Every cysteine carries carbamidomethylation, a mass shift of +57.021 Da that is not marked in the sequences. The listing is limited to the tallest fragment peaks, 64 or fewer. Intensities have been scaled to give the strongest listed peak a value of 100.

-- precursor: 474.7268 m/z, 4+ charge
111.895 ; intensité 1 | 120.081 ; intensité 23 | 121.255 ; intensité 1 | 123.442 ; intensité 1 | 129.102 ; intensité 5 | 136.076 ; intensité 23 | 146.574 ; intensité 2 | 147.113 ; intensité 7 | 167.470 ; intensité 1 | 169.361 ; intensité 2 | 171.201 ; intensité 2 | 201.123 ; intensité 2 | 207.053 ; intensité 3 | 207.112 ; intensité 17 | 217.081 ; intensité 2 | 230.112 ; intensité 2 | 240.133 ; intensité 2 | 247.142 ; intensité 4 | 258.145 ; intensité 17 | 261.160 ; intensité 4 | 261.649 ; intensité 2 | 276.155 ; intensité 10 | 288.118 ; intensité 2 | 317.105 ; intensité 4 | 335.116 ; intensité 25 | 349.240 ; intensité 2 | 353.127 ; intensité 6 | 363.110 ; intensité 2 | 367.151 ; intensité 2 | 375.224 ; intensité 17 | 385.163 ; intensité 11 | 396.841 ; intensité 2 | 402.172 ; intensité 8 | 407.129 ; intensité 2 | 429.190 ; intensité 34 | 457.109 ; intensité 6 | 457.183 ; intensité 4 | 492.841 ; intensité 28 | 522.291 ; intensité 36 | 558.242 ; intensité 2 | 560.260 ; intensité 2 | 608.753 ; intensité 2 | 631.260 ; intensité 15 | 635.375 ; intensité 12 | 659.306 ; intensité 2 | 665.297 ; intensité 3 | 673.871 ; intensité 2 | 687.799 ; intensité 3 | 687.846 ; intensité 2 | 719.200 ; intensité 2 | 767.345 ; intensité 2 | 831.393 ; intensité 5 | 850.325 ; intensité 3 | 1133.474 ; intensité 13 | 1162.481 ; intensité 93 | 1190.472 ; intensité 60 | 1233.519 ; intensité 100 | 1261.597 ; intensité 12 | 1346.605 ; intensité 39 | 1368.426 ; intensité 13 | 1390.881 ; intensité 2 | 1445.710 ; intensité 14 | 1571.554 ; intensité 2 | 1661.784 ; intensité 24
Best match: unidentified
Neutral mass: 1894.878 Da

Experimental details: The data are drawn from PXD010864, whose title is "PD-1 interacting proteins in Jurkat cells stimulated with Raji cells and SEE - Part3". In terms of species, the sample is from Homo sapiens. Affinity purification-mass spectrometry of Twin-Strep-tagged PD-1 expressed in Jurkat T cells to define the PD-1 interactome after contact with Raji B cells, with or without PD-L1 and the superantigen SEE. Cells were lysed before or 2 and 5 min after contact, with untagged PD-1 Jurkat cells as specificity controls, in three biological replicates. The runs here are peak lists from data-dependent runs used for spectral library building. Experimental condition: strain: Jurkat T cells with Raji B cells; material: cell lysate; extract: Strep-Tactin affinity purification of PD-1 complexes. Peptides were generated by digestion with trypsin. Instrument of acquisition: Orbitrap Fusion Lumos. These are deconvoluted peaks, so an ion of higher charge, the precursor included, can appear at its 1+ m/z.